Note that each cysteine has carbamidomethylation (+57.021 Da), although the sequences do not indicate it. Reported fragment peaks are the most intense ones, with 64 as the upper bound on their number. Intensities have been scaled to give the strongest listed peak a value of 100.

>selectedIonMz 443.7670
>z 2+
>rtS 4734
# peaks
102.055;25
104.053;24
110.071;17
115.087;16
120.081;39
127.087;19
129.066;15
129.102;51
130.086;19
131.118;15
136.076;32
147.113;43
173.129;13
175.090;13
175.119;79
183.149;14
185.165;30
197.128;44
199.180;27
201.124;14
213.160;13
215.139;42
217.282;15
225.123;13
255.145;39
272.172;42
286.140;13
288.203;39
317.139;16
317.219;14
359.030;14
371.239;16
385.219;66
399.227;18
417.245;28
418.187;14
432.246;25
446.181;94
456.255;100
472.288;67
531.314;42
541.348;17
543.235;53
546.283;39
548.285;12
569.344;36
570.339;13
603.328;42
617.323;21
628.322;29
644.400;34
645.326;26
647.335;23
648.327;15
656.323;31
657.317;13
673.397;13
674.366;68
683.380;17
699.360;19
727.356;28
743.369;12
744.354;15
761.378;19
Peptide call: EIIVDAVK (strong)
Modifications: none | Chemical formula: C40H71N9O13 | Calculated monoisotopic mass: 885.5171 Da | Cleavages seen: 5 of 7 | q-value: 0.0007 | Protein match: Ribonucleoside-diphosphate reductase subunit M2 B (RRM2B, Q7LG56) | Protein positions: 253-260 | Species: Homo sapiens | Precursor neutral mass: 885.519 Da | Order taken from the database: E1-I2, A6-V7
Identified fragments:
y1-H2O: 129.102
y1: 147.113
a2: 215.139
y5: 531.314
y6: 644.400
a1: 102.055
y4: 432.246
y1-NH3: 130.086
y3: 317.219
b2-H2O: 225.123
Another precursor seems to contribute: RCEPIAMTVPR (3+), giving y1 175.119, y2 272.172, b2 317.139, y3 371.239, b3 446.181, y4 472.288, b4 543.235, y5 603.328, b5 656.323, y6 674.366, b6 727.356

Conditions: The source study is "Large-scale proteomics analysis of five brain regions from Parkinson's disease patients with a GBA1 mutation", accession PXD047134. The sample was obtained from Homo sapiens. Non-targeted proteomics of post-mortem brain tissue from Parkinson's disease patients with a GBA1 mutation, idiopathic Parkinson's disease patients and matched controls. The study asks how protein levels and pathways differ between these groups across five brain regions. Conditions of this sample: material: brain tissue; clinical group: control. Digestion: trypsin. Acquisition: HCD on Q Exactive HF.